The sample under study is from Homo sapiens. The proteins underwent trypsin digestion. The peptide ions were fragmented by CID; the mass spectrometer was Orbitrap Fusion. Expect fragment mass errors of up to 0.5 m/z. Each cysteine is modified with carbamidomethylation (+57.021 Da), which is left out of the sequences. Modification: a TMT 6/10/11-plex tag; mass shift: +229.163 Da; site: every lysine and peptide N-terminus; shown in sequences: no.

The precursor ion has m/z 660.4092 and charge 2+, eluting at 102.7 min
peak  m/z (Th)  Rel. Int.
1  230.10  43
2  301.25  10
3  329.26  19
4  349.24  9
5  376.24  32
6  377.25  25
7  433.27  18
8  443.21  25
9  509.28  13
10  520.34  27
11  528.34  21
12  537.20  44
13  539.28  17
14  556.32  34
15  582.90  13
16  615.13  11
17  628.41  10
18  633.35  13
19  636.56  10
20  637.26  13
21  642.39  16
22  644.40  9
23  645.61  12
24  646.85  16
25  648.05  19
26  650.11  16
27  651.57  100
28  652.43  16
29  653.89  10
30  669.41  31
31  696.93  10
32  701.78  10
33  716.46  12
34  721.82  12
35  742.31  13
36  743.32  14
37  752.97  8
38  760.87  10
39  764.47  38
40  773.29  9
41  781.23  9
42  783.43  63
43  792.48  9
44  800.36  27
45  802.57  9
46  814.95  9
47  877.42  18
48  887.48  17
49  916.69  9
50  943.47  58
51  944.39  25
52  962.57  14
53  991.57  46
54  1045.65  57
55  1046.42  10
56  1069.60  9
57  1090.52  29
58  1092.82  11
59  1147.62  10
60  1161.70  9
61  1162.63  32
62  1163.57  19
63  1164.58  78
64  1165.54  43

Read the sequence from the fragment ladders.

At charge 2+, a precursor m/z of 660.4092 gives a neutral mass of 1318.804 Da.

y ions read from the C-terminal end; the starting point is water plus a proton (19.018):
y1 376.24: +357.22 = K(+229.16)
y2 433.27: +57.03 = G
y3 520.34: +87.07 = S
y5 764.47: +244.13 = maybe D + E, or F + P, or L/I + M, or M(+15.99) + P; order not shown
y6 877.42: +112.95 = L/I
y7 991.57: +114.15 = N
Mass difference, last y ion to MH+: 328.24 = V with the terminal +229.16

Reading from the N-terminal end, the b series starts at a proton (1.007):
b1 329.26: +328.25 = V with the terminal +229.16
b2 443.21: +113.95 = N
b3 556.32: +113.11 = L/I
b4 669.41: +113.09 = L/I
b5 800.36: +130.95 = M
b6 887.48: +87.12 = S
Difference between MH+ less water and the last b ion: 414.32 = maybe G + K(+229.16); order not shown

The peptide assignment is VNILMSGK, for which the calculated mass is 1318.805 Da. These steps cannot tell L from I.

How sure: 99%
Peak labels: 301.25 -> a_1, 329.26 -> b_1, 376.24 -> y_1, 433.27 -> y_2, 443.21 -> b_2, 520.34 -> y_3, 528.34 -> a_3, 539.28 -> b_3-NH3, 556.32 -> b_3, 633.35 -> y_4-H2O, 651.57 -> p-H2O(2+), 669.41 -> b_4, 764.47 -> y_5, 783.43 -> b_5-NH3, 800.36 -> b_5, 877.42 -> y_6, 887.48 -> b_6, 991.57 -> y_7